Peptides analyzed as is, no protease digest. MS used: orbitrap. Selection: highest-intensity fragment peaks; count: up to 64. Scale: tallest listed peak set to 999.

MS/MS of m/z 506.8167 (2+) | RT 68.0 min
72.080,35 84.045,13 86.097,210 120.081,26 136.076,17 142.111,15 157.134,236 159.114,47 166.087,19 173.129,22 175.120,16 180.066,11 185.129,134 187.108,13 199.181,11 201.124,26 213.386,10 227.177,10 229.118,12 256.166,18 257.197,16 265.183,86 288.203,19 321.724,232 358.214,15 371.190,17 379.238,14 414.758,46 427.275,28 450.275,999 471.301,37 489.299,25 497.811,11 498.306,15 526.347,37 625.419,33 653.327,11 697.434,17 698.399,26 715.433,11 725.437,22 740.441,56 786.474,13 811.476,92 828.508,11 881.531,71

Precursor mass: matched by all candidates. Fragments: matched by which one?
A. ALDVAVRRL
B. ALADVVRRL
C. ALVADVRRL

Final answer: B, ALADVVRRL. The matched b and y ions number 7 for A, 11 for B and 7 for C.

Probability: 0.98
Identified fragments: 157.13 (a2), 321.72 (y5++), 86.10 (L/I immonium), 185.13 (b2), 811.48 (y7-NH3), 881.53 (b8), 740.44 (y6-NH3), 414.76 (y7++), 526.35 (y4-NH3), 471.30 (y8++), 72.08 (V immonium), 625.42 (y5-NH3), 427.28 (y3-NH3), 725.44 (b7), 288.20 (y2), 256.17 (b3), 371.19 (b4), 697.43 (a7), 498.31 (precursor-NH3++), 379.24 (y6++), 828.51 (y7), 497.81 (precursor-H2O++)